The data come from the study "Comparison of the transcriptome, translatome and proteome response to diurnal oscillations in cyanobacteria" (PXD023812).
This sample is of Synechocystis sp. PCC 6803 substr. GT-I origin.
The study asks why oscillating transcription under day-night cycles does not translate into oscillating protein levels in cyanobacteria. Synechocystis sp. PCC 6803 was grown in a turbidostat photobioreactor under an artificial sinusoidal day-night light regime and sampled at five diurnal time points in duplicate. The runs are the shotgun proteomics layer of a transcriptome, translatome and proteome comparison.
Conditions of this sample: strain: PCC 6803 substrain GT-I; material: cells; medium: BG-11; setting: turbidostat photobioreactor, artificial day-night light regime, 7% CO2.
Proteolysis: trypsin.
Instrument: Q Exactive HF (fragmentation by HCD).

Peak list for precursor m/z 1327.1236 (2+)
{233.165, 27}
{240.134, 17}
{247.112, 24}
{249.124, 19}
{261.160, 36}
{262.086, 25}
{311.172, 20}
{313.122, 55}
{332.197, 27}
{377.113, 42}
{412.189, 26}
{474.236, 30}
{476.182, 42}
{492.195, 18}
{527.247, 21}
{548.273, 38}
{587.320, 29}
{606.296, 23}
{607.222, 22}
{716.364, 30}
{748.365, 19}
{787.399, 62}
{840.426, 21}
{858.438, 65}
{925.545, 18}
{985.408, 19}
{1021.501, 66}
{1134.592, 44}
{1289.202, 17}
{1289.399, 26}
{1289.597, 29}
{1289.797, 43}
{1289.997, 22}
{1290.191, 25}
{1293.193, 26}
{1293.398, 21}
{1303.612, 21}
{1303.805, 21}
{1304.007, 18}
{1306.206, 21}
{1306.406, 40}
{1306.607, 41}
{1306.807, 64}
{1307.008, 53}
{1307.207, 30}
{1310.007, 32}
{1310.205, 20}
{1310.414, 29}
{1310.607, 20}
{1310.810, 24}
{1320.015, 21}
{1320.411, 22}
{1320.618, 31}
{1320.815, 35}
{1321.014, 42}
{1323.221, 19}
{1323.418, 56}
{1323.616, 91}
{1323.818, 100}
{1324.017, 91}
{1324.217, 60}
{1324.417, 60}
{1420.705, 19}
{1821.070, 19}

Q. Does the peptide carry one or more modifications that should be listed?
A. Yep: oxidation on M24.

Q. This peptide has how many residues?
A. Peptide length = 25 residues.

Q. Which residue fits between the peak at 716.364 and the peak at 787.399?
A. Spacing 71.035 -> alanine (A), residue mass 71.037.

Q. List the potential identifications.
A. FLATDPAAAYITGQTFNVDGGMVM[Oxidation]F
Assignment confidence: 0.99
Lower-ranked matches: none in contention

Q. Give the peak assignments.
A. b10 = 1021.501, b9 = 858.438, b8 = 787.399, y2 = 313.122, b11 = 1134.592, b5 = 548.273, b2 = 261.160, b7 = 716.364, internal PAAAY = 474.236, internal PAAAYI = 587.320, b3 = 332.197, a2 = 233.165, y3 = 412.189, b9-H2O = 840.426, internal PAAA = 311.172, y2-CH4SO = 249.124, y9 = 985.408, b14 = 1420.705, internal PAA = 240.134

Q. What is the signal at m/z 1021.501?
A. The ion b10 gives the peak at m/z 1021.501; it corresponds to the first 10 residues (FLATDPAAAY), charge 1+.